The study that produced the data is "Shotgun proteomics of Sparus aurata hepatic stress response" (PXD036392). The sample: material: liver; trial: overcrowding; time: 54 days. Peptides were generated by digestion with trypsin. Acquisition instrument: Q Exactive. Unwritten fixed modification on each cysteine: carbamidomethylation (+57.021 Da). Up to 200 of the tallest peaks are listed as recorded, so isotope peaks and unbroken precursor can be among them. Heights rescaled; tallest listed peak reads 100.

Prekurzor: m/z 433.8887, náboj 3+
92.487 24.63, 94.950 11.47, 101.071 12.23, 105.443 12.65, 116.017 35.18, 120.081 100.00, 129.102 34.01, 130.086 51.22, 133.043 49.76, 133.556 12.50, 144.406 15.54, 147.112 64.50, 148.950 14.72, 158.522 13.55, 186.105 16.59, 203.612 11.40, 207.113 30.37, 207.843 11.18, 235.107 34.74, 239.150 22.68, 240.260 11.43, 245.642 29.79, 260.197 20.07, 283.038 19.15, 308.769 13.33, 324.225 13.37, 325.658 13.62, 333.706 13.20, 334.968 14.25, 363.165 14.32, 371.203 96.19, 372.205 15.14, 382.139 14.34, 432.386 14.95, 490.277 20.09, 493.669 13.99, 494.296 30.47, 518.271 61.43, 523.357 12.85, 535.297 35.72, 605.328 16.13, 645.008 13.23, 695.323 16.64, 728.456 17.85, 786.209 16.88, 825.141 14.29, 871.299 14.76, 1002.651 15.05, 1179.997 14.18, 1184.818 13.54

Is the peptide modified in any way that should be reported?
No modification to report.

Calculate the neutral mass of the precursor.
From (m/z − 1.00728) × 3 we get 1298.644 Da.

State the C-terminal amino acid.
Lysine, symbol K.

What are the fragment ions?
y_1 = 147.112, y_2 = 260.197, y_4 = 494.296, b_3 = 371.203, b_3++ = 186.105, b_4 = 518.271, y_1-H2O = 129.102, y_1-NH3 = 130.086, y_5-NH3 = 605.328, b_2-NH3 = 239.150, b_2-NH3++ = 120.081, a_4 = 490.277, internal-SF-CO = 207.113, internal-SF = 235.107, internal-QSF = 363.165, Q immonium = 101.071, C(cam) immonium = 133.043, b_3 M+1 = 372.205

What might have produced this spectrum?
VRDFCQSFLK
Confidence in the match: 99%

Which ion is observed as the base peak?
m/z 120.081 corresponds to b_2-NH3++, i.e. the first 2 residues (VR), charge 2+ after loss of ammonia.